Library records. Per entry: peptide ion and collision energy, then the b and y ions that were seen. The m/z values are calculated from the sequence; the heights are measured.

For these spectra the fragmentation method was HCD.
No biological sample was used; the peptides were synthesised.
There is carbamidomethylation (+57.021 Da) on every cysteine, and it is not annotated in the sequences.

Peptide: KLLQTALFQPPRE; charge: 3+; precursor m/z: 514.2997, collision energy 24
#1 148.060[18] "y1"
#2 242.186[5] "b2"
#3 249.637[184] "y4++"
#4 292.692[9] "b5++"
#5 304.162[15] "y2"
#6 313.666[18] "y5++"
#7 328.211[50] "b6++"
#8 355.270[16] "b3"
#9 384.753[67] "b7++"
#10 387.201[52] "y6++"
#11 401.214[51] "y3"
#12 443.743[14] "y7++"
#13 458.287[74] "b8++"
#14 479.261[2] "y8++"
#15 483.329[22] "b4"
#16 498.267[999] "y4"
#17 522.316[41] "b9++"
#18 529.785[3] "y9++"
#19 570.842[4] "b10++"
#20 584.377[35] "b5"
#21 626.326[190] "y5"
#22 650.356[2] "y11++"
#23 655.414[182] "b6"
#24 697.419[4] "b12++"
#25 768.498[405] "b7"
#26 773.394[102] "y6"
#27 886.478[26] "y7"
#28 915.566[113] "b8"
#29 957.515[2] "y8"
#30 1043.625[36] "b9"

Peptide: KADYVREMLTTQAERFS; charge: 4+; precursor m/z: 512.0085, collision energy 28
#1 106.050[173] "y1"
#2 253.118[46] "y2"
#3 305.153[70] "y5++"
#4 369.182[55] "y6++"
#5 403.210[37] "b10+++"
#6 409.219[75] "y3"
#7 431.725[62] "b7++"
#8 497.245[252] "b8++"
#9 503.257[297] "b13+++"
#10 538.262[386] "y4"
#11 546.271[279] "b14+++"
#12 553.787[354] "b9++"
#13 604.311[490] "b10++"
#14 609.299[999] "y5"
#15 647.328[94] "b16+++"
#16 654.834[271] "b11++"
#17 718.864[90] "b12++"
#18 737.358[252] "y6"
#19 838.405[49] "y7"
#20 862.442[62] "b7"

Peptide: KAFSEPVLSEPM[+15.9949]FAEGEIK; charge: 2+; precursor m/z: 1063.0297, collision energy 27
#1 147.113[62] "y1"
#2 200.139[30] "b2"
#3 260.197[185] "y2"
#4 347.208[139] "b3"
#5 434.240[83] "b4"
#6 446.261[254] "y4"
#7 563.282[999] "b5"
#8 575.304[129] "y5"
#9 646.341[112] "y6"
#10 660.335[50] "b6"
#11 759.404[239] "b7"
#12 775.882[43] "b14++"
#13 781.892[94] "y14++"
#14 793.409[83] "y7"
#15 846.413[28] "y15++"
#16 872.488[340] "b8"
#17 933.435[27] "b17++"
#18 940.444[28] "y8"
#19 959.520[124] "b9"
#20 963.464[29] "y17++"
#21 989.977[52] "b18++"
#22 998.982[21] "y18++"
#23 1037.497[582] "y9"
#24 1088.562[427] "b10"
#25 1166.540[146] "y10"
#26 1253.572[436] "y11"
#27 1332.650[37] "b12"
#28 1366.656[235] "y12"
#29 1465.724[73] "y13"
#30 1479.719[44] "b13"
#31 1550.756[45] "b14"
#32 1562.777[886] "y14"
#33 1679.799[55] "b15"
#34 1691.820[66] "y15"
#35 1778.852[114] "y16"
#36 1865.863[36] "b17"

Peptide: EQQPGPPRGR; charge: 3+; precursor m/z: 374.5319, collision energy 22
#1 175.119[2] "y1"
#2 243.151[7] "y4++"
#3 258.108[17] "b2"
#4 291.677[47] "y5++"
#5 320.188[145] "y6++"
#6 368.714[999] "y7++"
#7 386.167[3] "b3"
#8 432.744[161] "y8++"
#9 485.294[1] "y4"
#10 496.773[11] "y9++"
#11 639.369[2] "y6"
#12 736.421[1] "y7"

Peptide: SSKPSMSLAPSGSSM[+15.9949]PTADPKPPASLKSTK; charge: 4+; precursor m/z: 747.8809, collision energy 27
#1 147.113[44] "y1"
#2 175.071[37] "b2"
#3 248.160[27] "y2"
#4 303.166[64] "b3"
#5 335.193[38] "y3"
#6 409.707[78] "b8++"
#7 445.226[107] "b9++"
#8 464.777[468] "y9++"
#9 513.291[31] "y15+++"
#10 537.268[33] "b11++"
#11 562.303[28] "y16+++"
#12 577.351[644] "y11++"
#13 618.292[25] "b6"
#14 700.693[999] "y21+++"
#15 705.324[194] "b7"
#16 724.372[194] "y22+++"
#17 726.329[119] "b15++"
#18 769.433[662] "y15++"
#19 818.408[263] "b8"
#20 842.951[51] "y16++"
#21 889.445[566] "b9"
#22 896.119[41] "y27+++"
#23 918.411[70] "b19++"
#24 928.546[303] "y9"
#25 929.983[54] "y18++"
#26 958.493[210] "y19++"
#27 1002.009[98] "y20++"
#28 1050.536[619] "y21++"
#29 1153.694[261] "y11"

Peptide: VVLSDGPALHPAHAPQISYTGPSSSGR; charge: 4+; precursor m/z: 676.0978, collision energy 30
#1 175.119[37] "y1"
#2 199.144[999] "b2"
#3 232.140[14] "y2"
#4 295.648[173] "y6++"
#5 312.228[95] "b3"
#6 319.172[45] "y3"
#7 324.159[46] "y7++"
#8 374.683[38] "y8++"
#9 399.260[19] "b4"
#10 406.204[61] "y4"
#11 493.237[109] "y5"
#12 590.289[402] "y6"
#13 647.311[627] "y7"
#14 668.828[346] "y13++"
#15 704.347[63] "y14++"
#16 711.027[37] "y21+++"
#17 730.035[122] "y22+++"
#18 739.398[90] "b8"
#19 748.358[529] "y8"
#20 768.377[94] "y23+++"
#21 772.876[28] "y15++"
#22 795.923[39] "b16++"
#23 797.388[307] "y24+++"
#24 808.395[47] "y16++"
#25 835.082[419] "y25+++"
#26 856.921[199] "y17++"
#27 868.105[28] "y26+++"
#28 911.422[238] "y9"
#29 925.451[155] "y18++"
#30 981.993[26] "y19++"
#31 998.454[412] "y10"
#32 1066.038[52] "y21++"
#33 1094.548[53] "y22++"
#34 1111.538[118] "y11"
#35 1152.062[26] "y23++"
#36 1195.578[36] "y24++"
#37 1336.649[121] "y13"
#38 1407.686[18] "y14"

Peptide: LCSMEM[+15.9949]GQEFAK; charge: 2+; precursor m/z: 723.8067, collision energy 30
#1 147.113[182] "y1"
#2 218.150[160] "y2"
#3 274.122[606] "b2"
#4 361.154[204] "b3"
#5 365.218[170] "y3"
#6 478.213[15] "y8++"
#7 492.194[14] "b4"
#8 494.261[140] "y4"
#9 543.733[17] "y9++"
#10 587.249[22] "y10++"
#11 622.320[42] "y5"
#12 667.265[203] "y11++"
#13 679.341[333] "y6"
#14 826.376[259] "y7"
#15 955.419[370] "y8"
#16 1086.459[260] "y9"
#17 1173.491[999] "y10"
#18 1333.522[54] "y11"

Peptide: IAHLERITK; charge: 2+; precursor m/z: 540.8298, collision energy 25
#1 147.113[283] "y1"
#2 185.128[32] "b2"
#3 248.160[51] "y2"
#4 322.187[189] "b3"
#5 435.271[83] "b4"
#6 448.769[999] "y7++"
#7 467.777[144] "b8++"
#8 484.288[382] "y8++"
#9 517.346[64] "y4"
#10 564.314[44] "b5"
#11 646.388[161] "y5"
#12 759.472[223] "y6"
#13 833.499[56] "b7"
#14 896.531[59] "y7"
#15 934.547[48] "b8"

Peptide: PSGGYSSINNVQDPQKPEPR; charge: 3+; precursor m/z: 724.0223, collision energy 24
#1 175.119[32] "y1"
#2 185.092[481] "b2"
#3 242.114[115] "b3"
#4 272.172[403] "y2"
#5 299.135[155] "b4"
#6 426.240[932] "y7++"
#7 462.198[299] "b5"
#8 483.754[73] "y8++"
#9 498.267[501] "y4"
#10 547.783[108] "y9++"
#11 549.230[99] "b6"
#12 597.317[72] "y10++"
#13 626.362[73] "y5"
#14 636.262[76] "b7"
#15 654.339[82] "y11++"
#16 711.360[337] "y12++"
#17 749.346[99] "b8"
#18 767.902[251] "y13++"
#19 811.418[319] "y14++"
#20 851.473[384] "y7"
#21 854.934[742] "y15++"
#22 936.466[165] "y16++"
#23 949.948[122] "b18++"
#24 964.977[157] "y17++"
#25 966.500[129] "y8"
#26 977.432[119] "b10"
#27 993.487[999] "y18++"
#28 1037.003[748] "y19++"
#29 1076.501[60] "b11"
#30 1094.559[82] "y9"
#31 1319.586[248] "b13"

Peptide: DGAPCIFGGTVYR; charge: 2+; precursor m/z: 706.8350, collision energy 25
#1 173.056[54] "b2"
#2 175.119[8] "y1"
#3 244.093[49] "b3"
#4 338.182[12] "y2"
#5 341.146[7] "b4"
#6 437.251[7] "y3"
#7 456.751[1] "y8++"
#8 501.176[14] "b5"
#9 536.766[9] "y9++"
#10 538.298[6] "y4"
#11 585.292[999] "y10++"
#12 595.320[19] "y5"
#13 614.260[26] "b6"
#14 620.811[32] "y11++"
#15 649.322[1] "y12++"
#16 652.341[86] "y6"
#17 761.329[10] "b7"
#18 799.410[115] "y7"
#19 818.350[2] "b8"
#20 875.372[1] "b9"
#21 912.494[44] "y8"
#22 976.419[1] "b10"
#23 1072.524[21] "y9"
#24 1075.488[1] "b11"
#25 1169.577[69] "y10"
#26 1238.551[1] "b12"
#27 1240.614[1] "y11"

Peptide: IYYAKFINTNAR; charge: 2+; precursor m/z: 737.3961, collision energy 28
#1 175.119[75] "y1"
#2 246.156[24] "y2"
#3 277.155[490] "b2"
#4 360.199[22] "y3"
#5 440.218[366] "b3"
#6 461.247[49] "y4"
#7 482.272[169] "y8++"
#8 511.255[156] "b4"
#9 517.791[166] "y9++"
#10 575.290[261] "y5"
#11 599.322[643] "y10++"
#12 639.350[54] "b5"
#13 680.854[333] "y11++"
#14 688.374[441] "y6"
#15 786.419[140] "b6"
#16 835.442[999] "y7"
#17 899.503[69] "b7"
#18 963.537[434] "y8"
#19 1013.545[22] "b8"
#20 1034.574[339] "y9"
#21 1197.637[315] "y10"
#22 1360.701[19] "y11"

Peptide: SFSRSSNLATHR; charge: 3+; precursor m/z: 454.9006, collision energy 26
#1 156.593[12] "y2++"
#2 175.119[132] "y1"
#3 207.116[623] "y3++"
#4 235.108[84] "b2"
#5 242.635[105] "y4++"
#6 299.177[74] "y5++"
#7 312.178[130] "y2"
#8 356.198[11] "y6++"
#9 383.678[89] "b7++"
#10 413.226[816] "y3"
#11 440.220[110] "b8++"
#12 443.230[126] "y8++"
#13 475.738[22] "b9++"
#14 478.241[20] "b4"
#15 484.263[869] "y4"
#16 521.281[29] "y9++"
#17 564.797[999] "y10++"
#18 597.347[139] "y5"
#19 638.331[168] "y11++"
#20 652.305[84] "b6"
#21 711.390[29] "y6"
#22 766.348[744] "b7"
#23 879.432[187] "b8"
#24 950.469[36] "b9"
#25 1051.517[21] "b10"

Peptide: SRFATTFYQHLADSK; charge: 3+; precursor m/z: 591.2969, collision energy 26
#1 147.113[107] "y1"
#2 234.145[758] "y2"
#3 335.680[47] "y6++"
#4 349.172[36] "y3"
#5 391.209[23] "b3"
#6 399.709[18] "y7++"
#7 406.208[20] "b7++"
#8 420.209[75] "y4"
#9 462.246[17] "b4"
#10 481.241[56] "y8++"
#11 487.740[23] "b8++"
#12 533.293[102] "y5"
#13 551.769[14] "b9++"
#14 554.775[26] "y9++"
#15 605.299[14] "y10++"
#16 620.299[187] "b10++"
#17 664.341[96] "b6"
#18 670.352[154] "y6"
#19 676.841[122] "b11++"
#20 712.359[91] "b12++"
#21 764.875[14] "y13++"
#22 769.873[999] "b13++"
#23 798.410[51] "y7"
#24 811.410[157] "b7"
#25 813.389[50] "b14++"
#26 961.474[49] "y8"
#27 974.473[61] "b8"
#28 1102.532[79] "b9"
#29 1108.542[11] "y9"